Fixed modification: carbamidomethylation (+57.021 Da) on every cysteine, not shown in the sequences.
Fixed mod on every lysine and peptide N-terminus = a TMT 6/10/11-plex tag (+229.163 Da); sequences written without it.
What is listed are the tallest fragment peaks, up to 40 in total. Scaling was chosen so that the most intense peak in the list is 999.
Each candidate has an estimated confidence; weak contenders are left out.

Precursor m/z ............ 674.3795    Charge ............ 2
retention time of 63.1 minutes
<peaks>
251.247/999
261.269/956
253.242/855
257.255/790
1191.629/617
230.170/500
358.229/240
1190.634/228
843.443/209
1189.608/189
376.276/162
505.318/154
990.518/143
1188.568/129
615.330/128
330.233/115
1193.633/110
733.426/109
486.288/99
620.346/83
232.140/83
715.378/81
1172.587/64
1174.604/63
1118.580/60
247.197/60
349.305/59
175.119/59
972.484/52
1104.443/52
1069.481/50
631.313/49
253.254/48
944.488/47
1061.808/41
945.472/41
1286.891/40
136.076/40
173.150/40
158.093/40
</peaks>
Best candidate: QQELDEK (confidence 99%)
Modified residues: only the fixed ones
Monoisotopic mass: 1346.7447 Da
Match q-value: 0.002
From protein: ATPase AAA-type core domain-containing protein (MGAL_10B040642, A0A8B6F3V5)
Location: 190-196
Organism: Mytilus galloprovincialis
Measured neutral mass: 1346.744 Da
Order taken from the database: none
Interpreted peaks:
<peaks>
251.247/999 (none)
261.269/956 (none)
253.242/855 (none)
257.255/790 (none)
1191.629/617 (none)
230.170/500 (tag ion)
358.229/240 (b1)
1190.634/228 (none)
843.443/209 (b5)
1189.608/189 (none)
376.276/162 (y1)
505.318/154 (y2)
990.518/143 (none)
1188.568/129 (none)
615.330/128 (b3)
330.233/115 (a1)
1193.633/110 (none)
733.426/109 (y4)
486.288/99 (b2)
620.346/83 (y3)
232.140/83 (none)
715.378/81 (none)
1172.587/64 (none)
1174.604/63 (none)
1118.580/60 (none)
247.197/60 (none)
349.305/59 (none)
175.119/59 (none)
972.484/52 (b6)
1104.443/52 (none)
1069.481/50 (none)
631.313/49 (none)
253.254/48 (none)
944.488/47 (a6)
1061.808/41 (none)
945.472/41 (none)
1286.891/40 (none)
136.076/40 (none)
173.150/40 (none)
158.093/40 (none)
</peaks>

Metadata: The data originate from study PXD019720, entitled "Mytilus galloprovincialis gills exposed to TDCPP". This sample is of Mytilus galloprovincialis origin. Digestion enzyme: trypsin. Acquired on LTQ Orbitrap Elite.